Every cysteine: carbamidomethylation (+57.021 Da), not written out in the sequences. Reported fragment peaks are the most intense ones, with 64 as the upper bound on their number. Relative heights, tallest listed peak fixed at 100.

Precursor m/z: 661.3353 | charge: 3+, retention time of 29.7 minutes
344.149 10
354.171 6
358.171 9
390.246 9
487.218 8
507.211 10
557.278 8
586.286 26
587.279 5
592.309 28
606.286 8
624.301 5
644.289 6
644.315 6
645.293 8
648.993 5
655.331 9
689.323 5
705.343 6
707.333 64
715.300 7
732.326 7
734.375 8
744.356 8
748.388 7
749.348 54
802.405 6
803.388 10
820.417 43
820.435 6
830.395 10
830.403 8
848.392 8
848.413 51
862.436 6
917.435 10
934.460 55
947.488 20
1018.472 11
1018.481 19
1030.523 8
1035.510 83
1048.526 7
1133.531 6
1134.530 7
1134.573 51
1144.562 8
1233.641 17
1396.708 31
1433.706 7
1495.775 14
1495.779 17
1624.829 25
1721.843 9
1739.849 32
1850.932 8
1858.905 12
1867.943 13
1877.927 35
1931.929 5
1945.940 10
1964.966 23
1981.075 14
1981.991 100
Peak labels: {"1981.991": "prec", "1035.510": "y_9", "707.333": "y_6", "934.460": "y_8", "749.348": "b_6", "1134.573": "y_10", "848.413": "b_7", "820.417": "y_7", "1739.849": "y_15", "1396.708": "y_12", "592.309": "y_5", "586.286": "b_5", "1624.829": "y_14", "947.488": "b_8", "1018.481": "y_9-NH3", "1233.641": "y_11", "1495.775": "y_13", "1867.943": "y_16", "507.211": "internal DEVY", "917.435": "y_8-NH3", "803.388": "y_7-NH3", "390.246": "y_3", "358.171": "b_3", "655.331": "prec-H2O^3+", "1721.843": "y_15-H2O", "487.218": "b_4", "830.403": "b_7-H2O", "1850.932": "y_16-NH3", "1144.562": "b_10-H2O", "1030.523": "b_9-H2O", "732.326": "b_6-NH3", "748.388": "y_13^2+", "1048.526": "b_9", "802.405": "y_7-H2O", "354.171": "y_6^2+", "689.323": "y_6-H2O"}
Rank 1: NKDEVYVVTNLDSDKSR
Probability correct: 0.99
PTMs: none; Formula: C83H136N24O32; Theoretical neutral mass: 1980.9752 Da; Backbone bonds with an ion: 13 of 16; Order not fixed by the main ion series: S13-D14, K15-R17

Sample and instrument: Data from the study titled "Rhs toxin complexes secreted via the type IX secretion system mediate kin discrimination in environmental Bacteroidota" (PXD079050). Species sampled: Chryseobacterium nematophagum. Proteolysis was carried out with trypsin. Data acquired on timsTOF HT.